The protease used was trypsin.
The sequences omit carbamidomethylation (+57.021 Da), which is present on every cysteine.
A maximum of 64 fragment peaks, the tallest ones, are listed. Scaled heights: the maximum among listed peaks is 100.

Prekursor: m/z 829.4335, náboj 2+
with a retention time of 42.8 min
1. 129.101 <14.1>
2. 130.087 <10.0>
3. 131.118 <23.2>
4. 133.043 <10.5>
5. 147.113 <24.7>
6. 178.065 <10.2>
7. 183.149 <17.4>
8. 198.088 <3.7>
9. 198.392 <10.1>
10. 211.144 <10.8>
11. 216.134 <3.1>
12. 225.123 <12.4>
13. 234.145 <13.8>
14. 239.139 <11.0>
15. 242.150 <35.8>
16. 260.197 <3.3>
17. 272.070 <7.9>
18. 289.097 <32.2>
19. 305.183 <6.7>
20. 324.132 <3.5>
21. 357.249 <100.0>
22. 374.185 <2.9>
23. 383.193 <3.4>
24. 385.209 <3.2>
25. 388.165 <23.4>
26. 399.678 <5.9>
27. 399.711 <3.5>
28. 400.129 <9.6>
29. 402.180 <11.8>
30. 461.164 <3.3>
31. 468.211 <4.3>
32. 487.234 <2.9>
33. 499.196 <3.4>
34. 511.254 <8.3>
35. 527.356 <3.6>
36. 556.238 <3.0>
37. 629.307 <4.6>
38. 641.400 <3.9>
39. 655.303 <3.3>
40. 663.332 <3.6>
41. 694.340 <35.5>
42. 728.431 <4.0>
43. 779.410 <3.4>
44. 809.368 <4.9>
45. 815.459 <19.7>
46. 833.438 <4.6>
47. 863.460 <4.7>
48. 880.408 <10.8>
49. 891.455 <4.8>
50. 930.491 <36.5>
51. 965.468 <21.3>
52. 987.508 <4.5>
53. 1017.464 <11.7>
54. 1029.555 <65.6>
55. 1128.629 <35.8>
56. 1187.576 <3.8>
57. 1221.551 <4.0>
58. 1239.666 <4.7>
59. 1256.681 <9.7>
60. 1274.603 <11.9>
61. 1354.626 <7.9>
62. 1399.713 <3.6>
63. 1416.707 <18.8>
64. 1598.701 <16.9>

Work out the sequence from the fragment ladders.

Precursor: m/z 829.4335; charge: 2+; neutral mass: 1656.852 Da.

y ladder, starting at 19.018 for water plus a proton, read from the C-terminus:
y1 147.113: +128.095 = K
y2 260.197: +113.084 = L/I
y3 357.249: +97.052 = P
y5 527.356: +170.107 = a gap that could be A + V, or G + L/I
y6 641.400: +114.044 = N
y7 728.431: +87.031 = S
y8 815.459: +87.028 = S
y9 930.491: +115.032 = D
y10 1029.555: +99.064 = V
y11 1128.629: +99.074 = V
y12 1256.681: +128.052 = Q
y13 1416.707: +160.026 = C(+57.02)
Spacing between the final y ion and MH+: 241.15 = a gap that could be L/I + Q

Series: b; read from: N-terminus; start: a proton (1.007):
b2 242.150: +241.143 = a gap that could be L/I + Q
b3 402.180: +160.030 = C(+57.02)
b5 629.307: +227.127 = a gap that could be A + R, or L/I + N, or Q + V
b ion 1017.464: +388.157 = an unresolved gap

These steps get as far as [241.143]CQVVDSSN[170.107]PLK, leaving the gaps open. I and L are not distinguished.

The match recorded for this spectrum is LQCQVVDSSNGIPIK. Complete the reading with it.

241.143 = LQ (calculated 241.143)
170.107 = GI (calculated 170.106)
Calculated mass 1656.851 Da; observed 1656.852 Da.

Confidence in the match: confident
Marked peaks:
147.11	y1
260.20	y2
357.25	y3
527.36	y5
641.40	y6
728.43	y7
815.46	y8
930.49	y9
1029.56	y10
1128.63	y11
1256.68	y12
1416.71	y13
242.15	b2
402.18	b3
629.31	b5
1017.46	b9
129.10	y1-18
130.09	y1-17
1239.67	y12-17
225.12	b2-17
374.19	a3
183.15	internal IP-28
211.14	internal IP
289.10	internal QC
388.17	internal CQV
487.23	internal CQVV
133.04	imm(C(cam))